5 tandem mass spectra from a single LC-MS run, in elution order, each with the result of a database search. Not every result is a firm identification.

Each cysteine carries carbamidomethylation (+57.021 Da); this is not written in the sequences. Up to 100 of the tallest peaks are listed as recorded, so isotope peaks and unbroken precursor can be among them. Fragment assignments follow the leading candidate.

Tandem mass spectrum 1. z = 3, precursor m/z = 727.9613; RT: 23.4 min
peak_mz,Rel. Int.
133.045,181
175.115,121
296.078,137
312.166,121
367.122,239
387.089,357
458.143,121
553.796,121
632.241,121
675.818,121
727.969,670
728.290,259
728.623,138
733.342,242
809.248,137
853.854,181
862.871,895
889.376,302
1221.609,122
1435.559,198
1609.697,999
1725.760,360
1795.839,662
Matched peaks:
y8++ 553.796
y9 1221.609
y10++ 675.818
y11++ 733.342
y13 1609.697
y14++ 862.871
b4 458.143
y14-H2O++ 853.854
y15-H2O++ 889.376
precursor+++ 727.969
imm(C(cam)) 133.045
First choice: [-17.0265]-QDCADGSDEDRVLCEHHR, strong
Theoretical neutral mass: 2180.8600 Da; Mass error: +1.0 ppm; Bonds covered: 6 of 17; Protein: Low-density lipoprotein receptor-related protein 2 (Lrp2, A2ARV4); Stretches of unproven order: Q1-A4, G6-S7, R11-R18

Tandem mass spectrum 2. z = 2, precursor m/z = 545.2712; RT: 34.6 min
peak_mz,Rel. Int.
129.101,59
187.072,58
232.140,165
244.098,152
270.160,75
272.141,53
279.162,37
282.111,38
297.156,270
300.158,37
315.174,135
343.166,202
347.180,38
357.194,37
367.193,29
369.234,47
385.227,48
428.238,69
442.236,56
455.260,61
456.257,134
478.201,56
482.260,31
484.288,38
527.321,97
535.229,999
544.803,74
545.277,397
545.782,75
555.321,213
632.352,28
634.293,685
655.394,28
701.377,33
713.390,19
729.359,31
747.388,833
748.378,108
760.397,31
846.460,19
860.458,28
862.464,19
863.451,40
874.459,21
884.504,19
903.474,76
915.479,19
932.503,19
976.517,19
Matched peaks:
y2 232.140
y4 478.201
y5 535.229
y6 634.293
y7 747.388
y8 846.460
y9 903.474
b2 187.072
b3 244.098
b4 343.166
b6 555.321
y7-H2O 729.359
a6 527.321
precursor++ 545.277
precursor++ iso1 545.782
First choice: ADGVLVGMDGR, very strong
Theoretical neutral mass: 1088.5284 Da; Mass error: -0.5 ppm; Bonds covered: 7 of 10; Protein: PDZK1-interacting protein 1 (Pdzk1ip1, Q9CQH0); Stretches of unproven order: A1-D2, M8-D9, G10-R11

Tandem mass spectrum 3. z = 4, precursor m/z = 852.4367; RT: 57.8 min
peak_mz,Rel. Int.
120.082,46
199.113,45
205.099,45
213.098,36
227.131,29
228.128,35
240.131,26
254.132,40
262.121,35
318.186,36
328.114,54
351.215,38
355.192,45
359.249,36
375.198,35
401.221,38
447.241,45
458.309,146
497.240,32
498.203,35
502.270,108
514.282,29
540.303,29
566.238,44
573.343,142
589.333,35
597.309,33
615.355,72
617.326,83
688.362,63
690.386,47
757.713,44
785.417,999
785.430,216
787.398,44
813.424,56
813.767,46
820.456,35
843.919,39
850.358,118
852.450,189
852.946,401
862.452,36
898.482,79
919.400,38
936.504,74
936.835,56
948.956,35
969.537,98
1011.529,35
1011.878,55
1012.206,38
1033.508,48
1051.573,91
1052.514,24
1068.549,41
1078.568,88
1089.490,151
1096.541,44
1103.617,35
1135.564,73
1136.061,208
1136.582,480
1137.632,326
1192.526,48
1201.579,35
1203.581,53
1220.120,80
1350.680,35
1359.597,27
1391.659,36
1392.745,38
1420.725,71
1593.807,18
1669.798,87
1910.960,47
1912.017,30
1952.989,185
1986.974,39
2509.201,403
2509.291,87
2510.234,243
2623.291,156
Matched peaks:
y4 458.309
y5 573.343
y6 688.362
y7 785.417
y8 898.482
y9 969.537
y11 1137.632
y20 1986.974
y29+++ 1011.529
b2 205.099
b3 318.186
b4 375.198
b13 1420.725
b18 1912.017
b22++ 1135.564
b25 2509.201
y24-NH3++ 1220.120
b20-H2O++ 1033.508
a13 1392.745
int(PDD) 328.114
int(PPR) 351.215
imm(F) 120.082
First choice: FGLGPEPPRQPPFPGLSHGDADPAALPDDVALR, strong
Theoretical neutral mass: 3405.7106 Da; Mass error: +2.1 ppm; Bonds covered: 12 of 32; Protein: Acyl-coenzyme A diphosphatase NUDT19 (Nudt19, P11930); Stretches of unproven order: F1-G2, P5-F13, P14-H18, G19-D22, P23-A24, V30-R33

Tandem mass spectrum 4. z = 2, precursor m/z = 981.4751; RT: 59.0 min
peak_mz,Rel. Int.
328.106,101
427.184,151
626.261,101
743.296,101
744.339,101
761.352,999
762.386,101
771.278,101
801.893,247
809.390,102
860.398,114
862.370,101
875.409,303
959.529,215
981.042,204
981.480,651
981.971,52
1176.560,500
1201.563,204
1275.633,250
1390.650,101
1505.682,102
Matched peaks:
y6 761.352
y10 1176.560
y11 1275.633
y12 1390.650
y13 1505.682
y15++ 875.409
y6-NH3 744.339
precursor++ 981.480
int(PDDV) 427.184
First choice: VLFPDDVGCVVPSECLR, strong
Theoretical neutral mass: 1960.9387 Da; Mass error: -1.5 ppm; Bonds covered: 6 of 16; Protein: Sodium/mannose cotransporter SLC5A10 (Slc5a10, Q5SWY8); Stretches of unproven order: V1-L2, F3-P4, G8-V11, P12-R17

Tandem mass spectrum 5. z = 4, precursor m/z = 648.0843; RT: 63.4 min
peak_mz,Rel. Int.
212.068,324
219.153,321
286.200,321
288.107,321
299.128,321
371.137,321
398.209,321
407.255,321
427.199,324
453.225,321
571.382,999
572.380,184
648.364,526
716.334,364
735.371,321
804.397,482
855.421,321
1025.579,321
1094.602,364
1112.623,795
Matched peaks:
y5 571.382
y5++ 286.200
y9 1025.579
y10 1112.623
y10-H2O 1094.602
a2 219.153
First choice: VFSEVELVSNNMQSPEEVPITLK, weak

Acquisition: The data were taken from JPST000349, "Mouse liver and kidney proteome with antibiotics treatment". The biological material was derived from Mus musculus. Sample conditions: material: kidney. Peptides were produced with trypsin as the protease. Measured on TripleTOF 5600.